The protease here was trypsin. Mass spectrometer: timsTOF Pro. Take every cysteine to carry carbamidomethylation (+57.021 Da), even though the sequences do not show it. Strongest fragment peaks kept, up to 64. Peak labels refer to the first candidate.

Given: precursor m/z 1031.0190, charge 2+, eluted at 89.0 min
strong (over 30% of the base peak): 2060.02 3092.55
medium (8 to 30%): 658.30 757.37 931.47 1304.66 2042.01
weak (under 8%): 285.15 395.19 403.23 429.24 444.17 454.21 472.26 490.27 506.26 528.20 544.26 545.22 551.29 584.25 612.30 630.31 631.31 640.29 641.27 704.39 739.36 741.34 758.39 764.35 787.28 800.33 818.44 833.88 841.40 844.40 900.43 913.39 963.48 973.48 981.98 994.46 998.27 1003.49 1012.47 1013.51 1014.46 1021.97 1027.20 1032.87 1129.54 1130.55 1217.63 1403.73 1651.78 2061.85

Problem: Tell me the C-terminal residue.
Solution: Lysine, K.

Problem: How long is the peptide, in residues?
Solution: The peptide has 19 residues.

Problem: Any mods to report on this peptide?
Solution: None.

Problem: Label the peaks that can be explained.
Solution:
403.23 y4
490.27 y5 +S
704.39 y7 +TL
818.44 y8 +N
1217.63 y11 +WVN
1304.66 y12 +S
1403.73 y13 +V
444.17 b4
545.22 b5 +T
658.30 b6 +I
757.37 b7 +V
844.40 b8 +S
1129.54 b10 +WV
472.26 y5-H2O
528.20 b5-NH3
640.29 b6-H2O
641.27 b6-NH3
739.36 b7-H2O
1012.47 b9-H2O
630.31 a6
429.24 int DTIV

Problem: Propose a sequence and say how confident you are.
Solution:
1. VNDDTIVSWVNNTLSQAGK, 99%

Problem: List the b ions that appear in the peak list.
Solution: b4, b5, b6, b7, b8 and b10.